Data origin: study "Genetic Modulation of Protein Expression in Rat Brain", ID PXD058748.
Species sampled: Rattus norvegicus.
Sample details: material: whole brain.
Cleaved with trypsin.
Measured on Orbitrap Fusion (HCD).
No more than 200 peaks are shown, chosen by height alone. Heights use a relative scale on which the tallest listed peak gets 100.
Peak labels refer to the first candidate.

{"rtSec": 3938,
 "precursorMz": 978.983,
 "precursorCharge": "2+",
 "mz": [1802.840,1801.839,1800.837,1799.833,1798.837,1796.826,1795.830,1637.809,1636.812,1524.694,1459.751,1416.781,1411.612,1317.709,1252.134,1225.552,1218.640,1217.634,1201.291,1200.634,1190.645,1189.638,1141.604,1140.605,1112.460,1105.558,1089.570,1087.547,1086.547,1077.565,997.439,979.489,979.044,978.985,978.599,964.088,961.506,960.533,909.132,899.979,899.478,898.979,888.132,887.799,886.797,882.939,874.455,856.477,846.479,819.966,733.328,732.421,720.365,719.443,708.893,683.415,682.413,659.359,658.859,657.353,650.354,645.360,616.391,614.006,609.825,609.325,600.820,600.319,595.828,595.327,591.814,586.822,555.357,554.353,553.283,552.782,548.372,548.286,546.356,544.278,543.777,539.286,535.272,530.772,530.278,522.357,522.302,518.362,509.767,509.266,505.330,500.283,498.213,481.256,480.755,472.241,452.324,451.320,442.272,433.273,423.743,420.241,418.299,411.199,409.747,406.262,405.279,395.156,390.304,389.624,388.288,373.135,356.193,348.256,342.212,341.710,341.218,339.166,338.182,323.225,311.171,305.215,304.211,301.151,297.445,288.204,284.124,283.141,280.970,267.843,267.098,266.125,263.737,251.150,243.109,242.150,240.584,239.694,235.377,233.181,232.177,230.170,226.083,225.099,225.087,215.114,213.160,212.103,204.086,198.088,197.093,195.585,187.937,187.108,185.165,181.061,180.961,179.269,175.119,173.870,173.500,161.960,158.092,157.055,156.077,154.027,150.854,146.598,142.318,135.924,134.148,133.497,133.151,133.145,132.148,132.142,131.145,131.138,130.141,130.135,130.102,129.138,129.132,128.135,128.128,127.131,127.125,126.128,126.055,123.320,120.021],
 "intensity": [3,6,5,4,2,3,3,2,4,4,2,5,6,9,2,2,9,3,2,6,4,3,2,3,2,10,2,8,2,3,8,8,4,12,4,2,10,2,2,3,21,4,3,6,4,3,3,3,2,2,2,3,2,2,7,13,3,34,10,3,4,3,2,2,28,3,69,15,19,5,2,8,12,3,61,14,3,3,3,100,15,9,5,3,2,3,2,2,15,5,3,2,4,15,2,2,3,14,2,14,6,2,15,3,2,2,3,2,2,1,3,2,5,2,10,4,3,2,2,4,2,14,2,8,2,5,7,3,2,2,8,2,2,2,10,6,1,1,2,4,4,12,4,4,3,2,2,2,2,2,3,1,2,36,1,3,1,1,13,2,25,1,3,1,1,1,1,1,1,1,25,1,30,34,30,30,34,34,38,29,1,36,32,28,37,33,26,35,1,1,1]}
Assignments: 130.141 tag reporter, 128.128 tag reporter, 129.138 tag reporter, 126.128 tag reporter, 131.138 tag reporter, 133.145 tag reporter, 131.145 tag reporter, 127.131 tag reporter, 129.132 tag reporter, 133.151 tag reporter, 132.148 tag reporter, 132.142 tag reporter, 130.135 tag reporter, 128.135 tag reporter, 127.125 tag reporter, 134.148 tag reporter, 433.273 b1, 305.215 whole tag, 175.119 y1, 978.985 p²⁺, 997.439 y7, 979.489 p²⁺ M+1, 1411.612 y11, 1524.694 y12, 498.213 y3, 732.421 b4, 405.279 a1, 1217.634 b8, 546.356 b2, 158.092 y1-NH3, 1189.638 a8, 1225.552 y9, 1112.460 y8, 960.533 b6, 338.182 y2, 1089.570 b7, 518.362 a2, 1459.751 b10
Hits:
1. [+304.2071]-QIGEIDEQIEC[+57.0215]YR, 90%
Modifications: a TMTpro tag on the N-terminus and carbamidomethylation on C11
Calculated monoisotopic mass: 1955.9583 Da
Explained intensity: 39%
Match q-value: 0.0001
Protein: Zinc finger protein 830 (Znf830, Q3MHS2)
Residues: 302-314
Neutral mass: 1955.951 Da